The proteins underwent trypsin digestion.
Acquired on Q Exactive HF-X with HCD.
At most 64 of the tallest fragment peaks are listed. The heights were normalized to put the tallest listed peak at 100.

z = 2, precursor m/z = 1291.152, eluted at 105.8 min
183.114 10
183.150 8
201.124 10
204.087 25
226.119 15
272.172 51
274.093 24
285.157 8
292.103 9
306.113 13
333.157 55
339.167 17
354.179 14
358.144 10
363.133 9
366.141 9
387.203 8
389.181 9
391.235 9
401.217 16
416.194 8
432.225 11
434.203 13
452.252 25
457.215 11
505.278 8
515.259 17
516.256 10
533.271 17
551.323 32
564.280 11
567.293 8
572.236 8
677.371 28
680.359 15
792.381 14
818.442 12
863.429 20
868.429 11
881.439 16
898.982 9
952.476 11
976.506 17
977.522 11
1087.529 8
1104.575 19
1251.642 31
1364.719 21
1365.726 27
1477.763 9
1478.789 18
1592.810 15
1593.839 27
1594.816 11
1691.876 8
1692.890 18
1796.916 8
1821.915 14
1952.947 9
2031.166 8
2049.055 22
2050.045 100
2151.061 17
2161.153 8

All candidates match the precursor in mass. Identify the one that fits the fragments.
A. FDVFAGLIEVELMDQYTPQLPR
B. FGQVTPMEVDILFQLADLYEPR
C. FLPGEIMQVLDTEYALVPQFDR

It's B: FGQVTPMEVDILFQLADLYEPR. b and y ions matched in the spectrum: 1 for A, 17 for B and 0 for C.

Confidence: 0.99
Assignments: 272.17 y2, 285.16 int. GQV, 333.16 b3, 358.14 int. PME, 401.22 y3, 432.23 b4, 457.22 int. PMEV, 505.28 a5, 515.26 b5-H2O, 533.27 b5, 564.28 y4, 572.24 int. PMEVD, 677.37 y5, 792.38 y6, 863.43 y7, 976.51 y8, 1087.53 y9-NH3, 1104.58 y9, 1251.64 y10, 1364.72 y11, 1365.73 y11 13C, 1477.76 b13, 1592.81 y13, 1691.88 y14, 2049.06 y17